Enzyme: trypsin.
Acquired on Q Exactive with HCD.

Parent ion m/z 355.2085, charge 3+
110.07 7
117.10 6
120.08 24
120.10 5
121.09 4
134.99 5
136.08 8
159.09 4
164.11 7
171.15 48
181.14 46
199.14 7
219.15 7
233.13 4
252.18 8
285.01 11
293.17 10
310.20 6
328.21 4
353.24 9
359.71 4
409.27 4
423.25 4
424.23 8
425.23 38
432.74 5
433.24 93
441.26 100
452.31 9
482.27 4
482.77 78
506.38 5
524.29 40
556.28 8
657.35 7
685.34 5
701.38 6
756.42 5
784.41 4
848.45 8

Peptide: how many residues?
A total of 8 residues.

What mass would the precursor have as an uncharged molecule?
It is 1062.604 Da, since (m/z − 1.00728) × 3 gives that value.

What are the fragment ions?
120.08: imm F
136.08: imm Y
164.11: y1-NH3
171.15: a2
181.14: y1
199.14: b2
310.20: int. FR(+6)
359.71: y5²⁺
409.27: int. VFR(+6)
423.25: y3-H2O
424.23: y3-NH3
425.23: int. FR(+6)D
433.24: y6²⁺
441.26: y3
482.77: y7²⁺
524.29: int. VFR(+6)D
556.28: y4
701.38: y5-NH3
848.45: y6-NH3

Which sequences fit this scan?
#1 VVFR(+6)DPYR(+6) - 99%